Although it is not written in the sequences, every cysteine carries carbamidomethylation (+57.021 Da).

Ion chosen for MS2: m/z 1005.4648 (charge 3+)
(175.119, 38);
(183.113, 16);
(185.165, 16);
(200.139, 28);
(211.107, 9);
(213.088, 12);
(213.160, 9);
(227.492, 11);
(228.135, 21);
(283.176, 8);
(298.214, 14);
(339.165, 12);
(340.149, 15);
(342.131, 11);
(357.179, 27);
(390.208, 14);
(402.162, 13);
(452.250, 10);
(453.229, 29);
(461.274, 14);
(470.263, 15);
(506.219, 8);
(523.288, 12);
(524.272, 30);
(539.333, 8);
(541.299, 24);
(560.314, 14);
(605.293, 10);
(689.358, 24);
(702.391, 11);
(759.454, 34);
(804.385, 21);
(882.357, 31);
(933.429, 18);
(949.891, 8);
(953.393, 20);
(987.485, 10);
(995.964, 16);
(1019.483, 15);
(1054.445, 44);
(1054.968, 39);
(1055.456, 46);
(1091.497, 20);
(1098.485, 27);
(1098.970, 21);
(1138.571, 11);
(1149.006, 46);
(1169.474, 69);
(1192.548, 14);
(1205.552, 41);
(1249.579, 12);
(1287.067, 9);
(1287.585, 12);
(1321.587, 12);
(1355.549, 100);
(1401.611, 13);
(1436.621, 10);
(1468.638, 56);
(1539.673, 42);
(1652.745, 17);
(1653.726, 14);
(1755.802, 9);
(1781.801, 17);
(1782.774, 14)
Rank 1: VLDNYLTSPLPDEVDETSAEDEGISQR plus a sodium ion in place of a proton (+21.982 Da), site not determined
Confidence: very likely
Also possible: n/a
Precursor neutral mass: 3013.373 Da
Peak annotations: 175.119: y1; 185.165: a2; 213.160: b2; 390.208: y3; 560.314: y5; 605.293: b5; 689.358: y6; 804.385: y7; 933.429: y8; 949.891: y17²⁺; 1054.968: y19²⁺; 1091.497: y10; 1098.485: y20²⁺; 1149.006: y21²⁺; 1192.548: y11; 1205.552: y22²⁺; 1287.067: y23²⁺; 1321.587: y12; 1401.611: y25²⁺; 1436.621: y13

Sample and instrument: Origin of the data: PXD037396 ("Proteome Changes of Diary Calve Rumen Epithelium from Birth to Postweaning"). The biological material was derived from Bos taurus. Sample conditions: strain: Holstein; material: rumen epithelium. The proteins underwent trypsin digestion. The measurements used Q Exactive HF as the mass spectrometer and HCD for fragmentation.